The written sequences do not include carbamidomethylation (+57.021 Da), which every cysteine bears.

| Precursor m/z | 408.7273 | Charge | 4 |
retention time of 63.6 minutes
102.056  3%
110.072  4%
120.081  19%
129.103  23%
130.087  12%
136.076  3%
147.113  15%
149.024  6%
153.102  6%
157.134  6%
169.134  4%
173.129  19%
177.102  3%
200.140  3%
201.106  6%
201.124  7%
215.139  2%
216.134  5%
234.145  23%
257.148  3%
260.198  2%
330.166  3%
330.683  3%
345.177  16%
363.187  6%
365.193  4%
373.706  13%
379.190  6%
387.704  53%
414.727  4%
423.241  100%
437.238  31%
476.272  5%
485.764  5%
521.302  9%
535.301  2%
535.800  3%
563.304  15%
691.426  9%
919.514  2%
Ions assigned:
  387.704 b_6^2
  437.238 b_7^2
  129.103 y_1-H2O
  234.145 y_2
  120.081 immonium F
  173.129 int. SL-CO
  345.177 y_3-H2O
  563.304 y_5
  147.113 y_1
  130.087 y_1-NH3
  201.124 int. SL
  363.187 y_3
  379.190 b_6-NH3^2
  216.134 y_2-H2O
  485.764 b_8^2
  476.272 y_4
  330.166 int. SLE
  257.148 b_4^2
  330.683 b_5^2
  535.800 b_9^2 iso1
  102.056 immonium E
  535.301 b_9^2
Likeliest peptide: RAERFNVPVSLESK [0.99]
Calculated monoisotopic mass: 1630.8791 Da
Share of listed intensity explained: 60%
Source protein: SAP domain-containing ribonucleoprotein (Sarnp, Q9D1J3)
Taxon: Mus musculus
Residues the ladder does not order: R1-R4

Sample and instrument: Organism: Mus musculus. Epithelial cells were lysed in boiling SDS buffer, digested with LysC by FASP and fractionated by SAX into pH fractions. Mucus samples were prepared by FASP with guanidinium chloride. Analysis was by nanoLC-MS/MS on a Q Exactive. Experimental condition: fraction: SAX fraction pH 11. Fragmentation method: HCD.